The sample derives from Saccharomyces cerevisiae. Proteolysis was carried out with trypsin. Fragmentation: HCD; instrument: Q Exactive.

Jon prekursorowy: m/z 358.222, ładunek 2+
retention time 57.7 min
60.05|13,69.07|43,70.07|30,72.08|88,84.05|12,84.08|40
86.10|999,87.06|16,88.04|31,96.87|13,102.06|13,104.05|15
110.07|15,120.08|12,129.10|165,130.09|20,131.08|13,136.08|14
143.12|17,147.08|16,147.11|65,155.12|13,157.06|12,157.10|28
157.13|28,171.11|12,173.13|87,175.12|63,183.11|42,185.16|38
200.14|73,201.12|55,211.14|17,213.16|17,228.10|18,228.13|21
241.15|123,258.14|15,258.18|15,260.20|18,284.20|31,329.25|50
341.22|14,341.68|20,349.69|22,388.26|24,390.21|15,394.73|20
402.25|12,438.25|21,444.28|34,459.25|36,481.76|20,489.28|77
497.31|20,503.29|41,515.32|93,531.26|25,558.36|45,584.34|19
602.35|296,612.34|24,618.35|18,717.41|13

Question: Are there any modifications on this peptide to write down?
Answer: The answer is no.

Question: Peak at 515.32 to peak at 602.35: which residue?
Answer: For a gap of 87.03, the match is serine (S), with residue mass 87.03.

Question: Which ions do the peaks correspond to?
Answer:
147.11,y1 +K
260.20,y2 +L
444.28,y4 +SP
515.32,y5 +A
602.35,y6 +S
201.12,b2 +IS
129.10,y1-H2O
130.09,y1-NH3
497.31,y5-H2O
584.34,y6-H2O
183.11,b2-H2O
173.13,a2
211.14,int(PL)
60.05,Imm-S
70.07,Imm-P
84.08,Imm-K-NH3
86.10,Imm-L/I

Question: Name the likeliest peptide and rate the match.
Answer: ISASPLK (0.98)

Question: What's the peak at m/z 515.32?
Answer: m/z 515.32 is due to y5, that is, the last 5 residues (ASPLK), charge 1+.